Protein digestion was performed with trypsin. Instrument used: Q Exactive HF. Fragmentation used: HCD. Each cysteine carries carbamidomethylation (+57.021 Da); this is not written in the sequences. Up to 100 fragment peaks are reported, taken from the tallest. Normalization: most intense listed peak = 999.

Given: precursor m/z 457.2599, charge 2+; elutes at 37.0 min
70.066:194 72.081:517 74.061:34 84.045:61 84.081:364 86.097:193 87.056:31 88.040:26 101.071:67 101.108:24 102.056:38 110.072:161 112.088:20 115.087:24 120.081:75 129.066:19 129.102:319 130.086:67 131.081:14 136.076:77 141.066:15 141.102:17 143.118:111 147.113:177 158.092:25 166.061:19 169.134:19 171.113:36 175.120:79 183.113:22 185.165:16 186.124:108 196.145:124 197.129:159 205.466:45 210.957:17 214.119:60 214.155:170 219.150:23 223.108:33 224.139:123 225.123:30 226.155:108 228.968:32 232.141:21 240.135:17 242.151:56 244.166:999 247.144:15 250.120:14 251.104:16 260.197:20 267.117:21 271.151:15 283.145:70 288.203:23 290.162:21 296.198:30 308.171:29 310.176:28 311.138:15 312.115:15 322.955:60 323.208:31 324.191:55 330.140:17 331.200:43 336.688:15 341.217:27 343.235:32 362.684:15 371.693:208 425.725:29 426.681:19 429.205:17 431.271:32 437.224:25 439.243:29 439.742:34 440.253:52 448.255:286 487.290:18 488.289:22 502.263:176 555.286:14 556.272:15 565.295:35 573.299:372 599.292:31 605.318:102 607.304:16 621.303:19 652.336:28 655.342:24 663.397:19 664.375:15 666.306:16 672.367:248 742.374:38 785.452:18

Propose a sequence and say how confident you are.
QLVAGNSPK (confident, 99%)

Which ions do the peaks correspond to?
imm P: 70.066
imm V: 72.081
imm Q-NH3: 84.045
imm K-NH3: 84.081
imm L/I: 86.097
imm N: 87.056
a1: 101.071
imm K: 101.108
internal-AG: 129.066
y1-H2O: 129.102
y1-NH3: 130.086
internal-VA-CO: 143.118
y1: 147.113
internal-VA: 171.113
y4-H2O^2+: 214.119
a2: 214.155
b2-H2O: 224.139
b2-NH3: 225.123
y2-H2O: 226.155
b2: 242.151
y2: 244.166
b3-H2O: 323.208
b3-NH3: 324.191
internal-AGNS: 330.140
y3: 331.200
y7^2+: 336.688
b3: 341.217
p-H2O^2+: 448.255
y5: 502.263
y6-H2O: 555.286
y6-NH3: 556.272
y6: 573.299
b7-H2O: 652.336
y7-NH3: 655.342
y7: 672.367
y8: 785.452

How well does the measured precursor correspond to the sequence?
The deviation from the calculated m/z of 457.2587 is +2.6 ppm.